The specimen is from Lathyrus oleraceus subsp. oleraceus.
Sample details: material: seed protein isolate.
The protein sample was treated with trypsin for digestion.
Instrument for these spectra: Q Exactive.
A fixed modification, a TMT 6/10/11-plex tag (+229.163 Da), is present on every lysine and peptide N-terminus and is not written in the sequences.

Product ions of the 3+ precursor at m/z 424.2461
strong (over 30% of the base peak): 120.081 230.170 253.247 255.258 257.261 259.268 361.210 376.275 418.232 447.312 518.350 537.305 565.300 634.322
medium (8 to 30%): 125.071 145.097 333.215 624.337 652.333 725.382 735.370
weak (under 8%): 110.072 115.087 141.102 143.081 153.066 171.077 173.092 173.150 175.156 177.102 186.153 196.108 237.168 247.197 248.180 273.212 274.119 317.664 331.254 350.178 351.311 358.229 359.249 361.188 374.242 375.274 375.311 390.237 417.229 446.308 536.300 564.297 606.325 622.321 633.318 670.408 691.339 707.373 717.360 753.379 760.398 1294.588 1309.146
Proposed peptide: MGFSTAAK (99%)
Mods: only the fixed ones
Monoisotopic mass: 1269.7157 Da
Precursor error: +0.6 ppm
Matched intensity: 66%
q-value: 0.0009
Species: Pisum sativum
Specificity: one end was not made by the enzyme
Stretches of unproven order: none
Peak assignments: y1 +K = 376.28, y2 +A = 447.31, y3 +A = 518.35, b1 +M = 361.21, b2 +G = 418.23, b3 +F = 565.30, b4 +S = 652.33, b5 +T = 753.38, y1-NH3 = 359.25, b4-H2O = 634.32, b5-H2O = 735.37, a1 = 333.22, a2 = 390.24, a3 = 537.31, a4 = 624.34, a5 = 725.38, internal-AA-CO = 115.09, internal-AA = 143.08, internal-TA-CO = 145.10, internal-TA = 173.09, Imm-F = 120.08, whole tag = 230.17